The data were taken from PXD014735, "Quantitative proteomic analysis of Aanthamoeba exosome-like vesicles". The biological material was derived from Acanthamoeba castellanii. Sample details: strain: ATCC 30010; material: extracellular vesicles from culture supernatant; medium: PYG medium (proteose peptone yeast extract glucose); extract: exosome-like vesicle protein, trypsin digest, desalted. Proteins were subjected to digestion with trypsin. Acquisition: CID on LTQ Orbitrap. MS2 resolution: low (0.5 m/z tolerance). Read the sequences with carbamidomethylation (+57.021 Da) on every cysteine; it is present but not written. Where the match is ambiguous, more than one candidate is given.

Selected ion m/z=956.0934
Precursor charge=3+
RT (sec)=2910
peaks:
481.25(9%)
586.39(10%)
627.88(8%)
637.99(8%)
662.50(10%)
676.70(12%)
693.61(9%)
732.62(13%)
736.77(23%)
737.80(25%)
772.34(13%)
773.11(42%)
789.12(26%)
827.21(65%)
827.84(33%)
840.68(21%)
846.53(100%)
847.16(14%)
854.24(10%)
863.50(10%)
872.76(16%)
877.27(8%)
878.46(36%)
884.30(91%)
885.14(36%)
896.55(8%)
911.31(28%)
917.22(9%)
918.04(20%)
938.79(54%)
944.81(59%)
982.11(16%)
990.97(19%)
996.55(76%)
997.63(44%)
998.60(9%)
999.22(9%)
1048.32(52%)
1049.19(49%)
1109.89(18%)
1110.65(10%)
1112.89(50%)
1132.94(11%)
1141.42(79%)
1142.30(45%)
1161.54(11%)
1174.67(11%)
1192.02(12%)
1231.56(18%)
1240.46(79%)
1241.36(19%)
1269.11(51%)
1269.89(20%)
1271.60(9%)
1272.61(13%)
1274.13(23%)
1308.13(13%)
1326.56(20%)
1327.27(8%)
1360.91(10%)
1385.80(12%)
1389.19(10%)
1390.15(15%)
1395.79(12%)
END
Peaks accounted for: y_8 at 996.55 | y_10 +YL at 1272.61 | y_11 +I at 1385.80 | y_12 2+ +S at 736.77 | y_14 2+ +YA at 854.24 | y_17 2+ +DCL at 1048.32 | y_18 2+ +E at 1112.89 | y_19 2+ +G at 1141.42 | y_20 2+ +T at 1192.02 | y_21 2+ +P at 1240.46 | y_21 3+ at 827.21 | y_23 3+ +NG at 884.30 | b_6 at 586.39 | b_12 2+ at 662.50 | b_24 2+ at 1360.91 | b_8 or y_13 2+ at 772.34 | y_8 13C at 997.63
Call: TDNGPTGEDCLYASIYLPHSFEHDK
Conf.: 0.99
Mods: only the fixed ones; Theoretical neutral mass: 2865.2552 Da; Mass error: +1.1 ppm; Share of listed intensity explained: 39%; Cleavages seen: 13 of 24; Protein's organism: Acanthamoeba castellanii; Measured neutral mass: 2865.258 Da